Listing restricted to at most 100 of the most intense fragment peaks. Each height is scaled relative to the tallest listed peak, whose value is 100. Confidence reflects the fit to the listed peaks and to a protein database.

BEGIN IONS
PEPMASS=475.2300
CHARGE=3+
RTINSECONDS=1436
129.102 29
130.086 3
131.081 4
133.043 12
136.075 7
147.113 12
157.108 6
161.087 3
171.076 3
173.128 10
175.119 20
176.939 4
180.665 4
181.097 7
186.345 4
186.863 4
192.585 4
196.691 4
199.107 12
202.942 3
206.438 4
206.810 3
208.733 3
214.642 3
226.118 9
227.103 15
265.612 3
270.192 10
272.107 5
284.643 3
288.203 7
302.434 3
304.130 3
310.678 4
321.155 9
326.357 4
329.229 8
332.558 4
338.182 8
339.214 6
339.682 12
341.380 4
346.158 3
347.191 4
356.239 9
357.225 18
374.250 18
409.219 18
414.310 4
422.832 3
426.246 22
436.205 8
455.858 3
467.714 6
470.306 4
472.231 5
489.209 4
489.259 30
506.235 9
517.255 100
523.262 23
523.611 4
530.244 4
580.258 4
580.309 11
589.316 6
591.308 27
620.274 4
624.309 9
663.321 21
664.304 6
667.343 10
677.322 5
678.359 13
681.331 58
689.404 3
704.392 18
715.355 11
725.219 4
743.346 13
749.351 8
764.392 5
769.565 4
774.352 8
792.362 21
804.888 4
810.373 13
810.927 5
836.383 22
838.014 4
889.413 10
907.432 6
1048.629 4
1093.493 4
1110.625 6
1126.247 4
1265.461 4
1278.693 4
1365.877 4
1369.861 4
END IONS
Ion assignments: 517.255 b(4), 681.331 y(6), 489.259 a(4), 523.262 y(4), 663.321 y(6)-H2O, 792.362 y(7)-H2O, 175.119 y(1), 357.225 b(3), 409.219 y(3), 227.103 int. PE, 743.346 b(6), 810.373 y(7), 199.107 int. PE-CO, 133.043 immonium C(cam), 715.355 a(6), 270.192 b(2), 889.413 y(8)-H2O, 321.155 y(2)-NH3, 506.235 y(4)-NH3, 624.309 y(5), 329.229 a(3), 338.182 y(2), 136.075 immonium Y, 664.304 y(6)-NH3, 339.214 b(3)-H2O, 157.108 y(1)-H2O, 907.432 y(8)
Proposed peptides: {"RISC(cam)PEGTNAYR": "99%"}
Modified residues: carbamidomethylation on C4 | Theoretical neutral mass: 1422.6674 Da | Error: +0.5 ppm | Bonds covered: 10 of 11 | Precursor neutral mass: 1422.668 Da | Residues whose order the peaks leave open: R1-I2

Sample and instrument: Species of origin: Homo sapiens. Sample details: clinical group: histologically normal; time: adult; material: pancreas; extract: basic reversed-phase peptide fractionation; method: basic reversed-phase fractionation, LTQ Orbitrap Elite; fraction: 19. Fragmentation type: HCD.